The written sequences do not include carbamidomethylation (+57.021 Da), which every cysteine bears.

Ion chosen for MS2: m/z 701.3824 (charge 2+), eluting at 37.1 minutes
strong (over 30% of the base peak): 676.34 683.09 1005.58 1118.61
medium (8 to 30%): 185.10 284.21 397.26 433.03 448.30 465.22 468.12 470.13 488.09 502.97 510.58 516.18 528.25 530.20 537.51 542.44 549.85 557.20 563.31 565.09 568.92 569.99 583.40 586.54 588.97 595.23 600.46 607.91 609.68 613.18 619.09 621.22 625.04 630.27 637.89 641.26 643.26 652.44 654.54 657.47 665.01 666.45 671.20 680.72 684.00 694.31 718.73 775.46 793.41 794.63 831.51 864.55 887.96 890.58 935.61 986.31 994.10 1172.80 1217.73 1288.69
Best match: LAVIDDVLDSSVR
Chance of being right: 99%
Competing matches: none
Formula: C60H104N16O22
Calculated monoisotopic mass: 1400.7511 Da
Intensity explained: 31%
Precursor neutral mass: 1400.750 Da
Interpreted peaks:
185.10  b2+
284.21  b3+
397.26  b4+
448.30  y4+
563.31  y5+
676.34  y6+
775.46  y7+
890.58  y8+
1005.58  y9+
1118.61  y10+
1217.73  y11+
1288.69  y12+

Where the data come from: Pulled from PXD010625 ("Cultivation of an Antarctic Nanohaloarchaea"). Conditions of this sample: run type: fraction series; organism: Candidatus Nanohaloarchaeum antarcticus with Halorubrum lacusprofundi (enrichment co-culture); material: cells (whole cell protein extract); extract: SDS-PAGE gel slice, in-gel trypsin digest; fraction: gel slice 175-315 kDa. The sample was digested using trypsin. Tandem mass spectra were obtained on Orbitrap Fusion Lumos. Fragments were measured at unit resolution, so match them within 0.5 m/z.